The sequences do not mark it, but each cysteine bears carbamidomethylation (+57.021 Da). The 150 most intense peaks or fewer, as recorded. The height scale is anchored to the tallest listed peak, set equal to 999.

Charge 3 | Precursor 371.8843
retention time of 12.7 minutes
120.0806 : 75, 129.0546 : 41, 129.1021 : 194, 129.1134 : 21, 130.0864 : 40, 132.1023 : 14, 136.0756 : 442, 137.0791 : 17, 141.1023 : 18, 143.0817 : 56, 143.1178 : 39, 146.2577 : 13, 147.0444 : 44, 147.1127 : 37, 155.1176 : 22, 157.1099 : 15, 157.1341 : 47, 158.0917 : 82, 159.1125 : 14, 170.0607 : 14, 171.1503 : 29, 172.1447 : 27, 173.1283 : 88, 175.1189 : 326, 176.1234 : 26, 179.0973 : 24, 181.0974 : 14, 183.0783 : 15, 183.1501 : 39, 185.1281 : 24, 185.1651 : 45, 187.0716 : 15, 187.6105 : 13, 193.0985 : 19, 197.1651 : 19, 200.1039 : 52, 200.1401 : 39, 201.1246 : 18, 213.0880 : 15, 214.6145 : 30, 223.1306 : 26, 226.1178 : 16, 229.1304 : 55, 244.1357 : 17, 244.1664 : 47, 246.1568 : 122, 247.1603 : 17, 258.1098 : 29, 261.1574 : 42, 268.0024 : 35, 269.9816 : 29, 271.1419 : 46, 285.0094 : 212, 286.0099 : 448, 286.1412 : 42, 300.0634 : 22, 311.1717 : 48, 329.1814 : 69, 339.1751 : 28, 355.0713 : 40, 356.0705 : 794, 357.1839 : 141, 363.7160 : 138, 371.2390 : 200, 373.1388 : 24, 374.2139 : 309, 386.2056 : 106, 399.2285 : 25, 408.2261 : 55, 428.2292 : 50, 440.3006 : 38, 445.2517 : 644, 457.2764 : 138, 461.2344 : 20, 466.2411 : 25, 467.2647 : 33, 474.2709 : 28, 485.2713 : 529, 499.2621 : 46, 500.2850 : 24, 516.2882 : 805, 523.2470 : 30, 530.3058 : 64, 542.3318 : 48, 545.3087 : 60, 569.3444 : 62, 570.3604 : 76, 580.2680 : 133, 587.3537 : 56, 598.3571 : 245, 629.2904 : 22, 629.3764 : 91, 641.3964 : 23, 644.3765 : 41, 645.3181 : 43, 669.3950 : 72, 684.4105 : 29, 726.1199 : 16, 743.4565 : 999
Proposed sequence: KAQ[+0.9840]GVLAAQAR (prob. 0.98)
Calculated monoisotopic mass: 1112.6302 Da
Precursor error: +0.8 ppm
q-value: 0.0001
Protein match: Laminin subunit beta-2 (LAMB2, P55268)
Position in protein: 1720-1730
Precursor neutral mass: 1112.631 Da
Stretches of unproven order: K1-A2
Fragment ions: 129.1134: immonium R, 143.0817: internal AA, 157.1099: y(1)-H2O, 157.1341: internal LA-CO, 158.0917: y(1)-NH3, 172.1447: a(2), 175.1189: y(1), 176.1234: y(1) isotope, 179.0973: y(3)-NH3++, 185.1281: internal LA, 187.0716: internal Q[+0.9840]G, 187.6105: y(3)++, 200.1039: internal AQ, 200.1401: b(2), 214.6145: y(4)-NH3++, 223.1306: y(4)++, 229.1304: y(2)-NH3, 246.1568: y(2), 247.1603: y(2) isotope, 258.1098: internal AQ[+0.9840]G, 271.1419: internal AAQ, 286.1412: internal Q[+0.9840]GV, 311.1717: b(3)-H2O, 329.1814: b(3), 357.1839: y(3)-NH3, 374.2139: y(3), 386.2056: b(4), 428.2292: y(4)-NH3, 445.2517: y(4), 457.2764: a(5), 467.2647: b(5)-H2O, 485.2713: b(5), 499.2621: y(5)-NH3, 516.2882: y(5), 570.3604: a(6), 598.3571: b(6), 629.3764: y(6), 641.3964: a(7), 669.3950: b(7)

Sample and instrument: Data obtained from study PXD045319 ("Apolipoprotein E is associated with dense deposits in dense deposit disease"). Sample organism: Homo sapiens. The sample: material: laser-microdissected glomeruli (FFPE kidney biopsy). The protease used was trypsin.